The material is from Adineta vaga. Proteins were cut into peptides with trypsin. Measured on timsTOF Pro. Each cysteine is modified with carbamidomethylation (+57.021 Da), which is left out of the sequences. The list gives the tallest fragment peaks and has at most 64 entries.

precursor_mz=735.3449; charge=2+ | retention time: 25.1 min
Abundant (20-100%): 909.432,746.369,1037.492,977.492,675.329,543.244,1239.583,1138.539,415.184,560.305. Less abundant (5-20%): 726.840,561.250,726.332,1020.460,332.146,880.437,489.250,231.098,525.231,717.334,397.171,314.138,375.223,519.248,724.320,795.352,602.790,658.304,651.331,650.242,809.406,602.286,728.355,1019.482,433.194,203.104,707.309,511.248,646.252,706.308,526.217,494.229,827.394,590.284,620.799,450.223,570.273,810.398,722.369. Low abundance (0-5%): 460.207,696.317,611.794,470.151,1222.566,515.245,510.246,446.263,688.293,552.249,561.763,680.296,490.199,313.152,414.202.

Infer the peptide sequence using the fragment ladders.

Precursor m/z 735.3449 at 2+ works out to 1468.675 Da neutral mass.

Reading from the C-terminal end, the y series starts at water plus a proton (19.018):
y 375.223: +356.205 = residues not identified by this step
y 446.263: +71.040 = A
y 560.305: +114.042 = N
y 675.329: +115.024 = D
y 746.369: +71.040 = A
y 909.432: +163.063 = Y
y 1037.492: +128.060 = Q
y 1138.539: +101.047 = T
y 1239.583: +101.044 = T
MH+ exceeds the last y ion by 230.10, corresponding to a gap that fits E + T, or M + V (order open)

b series, read from the N-terminus, beginning at a proton (1.007):
b2 231.098: +230.091 = a gap that fits E + T, or M + V (order open)
b3 332.146: +101.048 = T
b4 433.194: +101.048 = T
b5 561.250: +128.056 = Q
b6 724.320: +163.070 = Y
b7 795.352: +71.032 = A

That gives [gap 230.091]TTQYADNA[gap 356.205]; these steps do not settle the rest.

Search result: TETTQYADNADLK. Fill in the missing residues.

230.091 Da is TE, whose residues add up to 230.090.
356.205 Da is DLK, whose residues add up to 356.206.
Peptide mass: 1468.668 Da (calculated).

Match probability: 0.99
Labelled peaks: y8+ at 909.43 | y7+ at 746.37 | y9+ at 1037.49 | y6+ at 675.33 | b5-H2O+ at 543.24 | y11+ at 1239.58 | y10+ at 1138.54 | b4-H2O+ at 415.18 | y5+ at 560.31 | precursor-H2O++ isotope at 726.84 | b5+ at 561.25 | precursor-H2O++ at 726.33 | y9-NH3+ at 1020.46 | b3+ at 332.15 | b2+ at 231.10 | b3-H2O+ at 314.14 | y3+ at 375.22 | y9++ at 519.25 | b6+ at 724.32 | b7+ at 795.35 | y6-NH3+ at 658.30 | y7-H2O+ at 728.36 | y9-H2O+ at 1019.48 | b4+ at 433.19 | a2+ at 203.10 | b6-H2O+ at 706.31 | int ETTQ at 460.21 | a6+ at 696.32 | y11-NH3+ at 1222.57 | y9-H2O++ at 510.25 | y4+ at 446.26 | int NADL at 414.20